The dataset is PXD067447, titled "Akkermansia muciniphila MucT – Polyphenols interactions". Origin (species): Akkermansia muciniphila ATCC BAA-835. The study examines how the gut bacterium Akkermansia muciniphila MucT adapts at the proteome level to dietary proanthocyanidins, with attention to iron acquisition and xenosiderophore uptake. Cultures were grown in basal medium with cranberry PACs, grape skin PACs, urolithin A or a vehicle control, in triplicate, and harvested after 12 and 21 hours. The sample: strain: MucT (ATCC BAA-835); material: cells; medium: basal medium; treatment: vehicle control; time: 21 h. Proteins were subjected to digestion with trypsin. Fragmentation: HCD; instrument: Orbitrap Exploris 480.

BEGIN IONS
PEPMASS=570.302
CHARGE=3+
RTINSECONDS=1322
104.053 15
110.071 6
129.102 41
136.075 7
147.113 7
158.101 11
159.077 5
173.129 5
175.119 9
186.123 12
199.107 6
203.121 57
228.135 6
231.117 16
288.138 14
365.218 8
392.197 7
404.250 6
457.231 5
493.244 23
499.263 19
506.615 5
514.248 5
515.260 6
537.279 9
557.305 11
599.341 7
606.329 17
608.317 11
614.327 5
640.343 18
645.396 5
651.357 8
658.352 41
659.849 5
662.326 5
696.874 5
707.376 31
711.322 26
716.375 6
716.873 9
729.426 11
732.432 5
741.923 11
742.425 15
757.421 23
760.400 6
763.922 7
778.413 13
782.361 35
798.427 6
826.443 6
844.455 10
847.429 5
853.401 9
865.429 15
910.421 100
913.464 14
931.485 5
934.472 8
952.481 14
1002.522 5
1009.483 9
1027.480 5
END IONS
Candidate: SLRAETVSSATLTNMK
Chance of being right: 99%
Could also be: n/a
Modifications: none
Chemical formula: C70H125N21O26S
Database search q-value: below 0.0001
From protein: TonB-dependent receptor (Amuc_0336, B2UMW9)
Protein positions: 61-76
Protein's organism: Akkermansia muciniphila
Observed mass: 1707.884 Da
Matched peaks:
104.05,immonium M
129.10,y1-H2O
147.11,y1
173.13,a2
392.20,y3
493.24,y4
557.31,b5
606.33,y5
640.34,b6-H2O
658.35,b6
707.38,y6
716.38,b14++
716.87,b14++ isotope
729.43,a7
757.42,b7
760.40,y7-H2O
778.41,y7
826.44,b8-H2O
844.46,b8
847.43,y8-H2O
931.49,b9
934.47,y9-H2O
952.48,y9
1002.52,b10
Looks chimeric with: MVGAACASGAFR (2+, m/z 570.77): y1 175.12, b2 231.12, b3 288.14, y5 537.28, y6 608.32, y7 711.32, y8 782.36, y9 853.40, y10 910.42, y11 1009.48